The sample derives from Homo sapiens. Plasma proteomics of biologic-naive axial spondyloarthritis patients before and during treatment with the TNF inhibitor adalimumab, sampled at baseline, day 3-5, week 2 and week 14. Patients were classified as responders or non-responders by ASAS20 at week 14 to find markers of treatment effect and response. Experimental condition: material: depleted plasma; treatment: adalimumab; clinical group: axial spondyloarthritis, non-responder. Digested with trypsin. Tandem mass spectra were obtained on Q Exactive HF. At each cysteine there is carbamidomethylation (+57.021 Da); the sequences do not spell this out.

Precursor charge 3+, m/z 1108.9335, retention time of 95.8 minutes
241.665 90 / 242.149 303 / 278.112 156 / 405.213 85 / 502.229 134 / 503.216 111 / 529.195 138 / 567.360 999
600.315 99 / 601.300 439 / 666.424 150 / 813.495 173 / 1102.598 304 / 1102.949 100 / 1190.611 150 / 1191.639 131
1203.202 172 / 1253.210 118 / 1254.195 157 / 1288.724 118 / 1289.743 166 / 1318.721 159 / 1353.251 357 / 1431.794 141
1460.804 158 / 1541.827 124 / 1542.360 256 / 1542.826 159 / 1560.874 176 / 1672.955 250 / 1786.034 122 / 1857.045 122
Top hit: QLYN[+0.9840]VEATSYALLALLQLKDFDFVPPVVR with an M+1 precursor
Confidence in the match: very likely, 90%
Other possibilities: none close
Modifications: deamidation on N4 | Elemental formula: C157H243N35O44 | Calculated mass: 3322.7853 Da | Explained intensity: 72% | Bonds covered: 14 of 28 | Taxon: Homo sapiens | Measured neutral mass: 3323.779 Da (M+1 peak) | Stretches of unproven order: Q1-L2, N4-V5, T8-L13, L16-Q17, D20-D22, P25-R29
Matched peaks: [(242.15, "b2"), (405.21, "b3"), (502.23, "b4-H2O"), (503.22, "b4-NH3"), (567.36, "y5"), (601.30, "b5-H2O"), (666.42, "y6"), (813.50, "y7"), (1102.60, "precursor-H2O+++"), (1190.61, "y10"), (1253.21, "y22++"), (1288.72, "y23++"), (1318.72, "y11"), (1353.25, "y24++"), (1431.79, "y12"), (1541.83, "y27++"), (1542.83, "y13-NH3"), (1672.96, "y14"), (1786.03, "y15"), (1857.05, "y16")]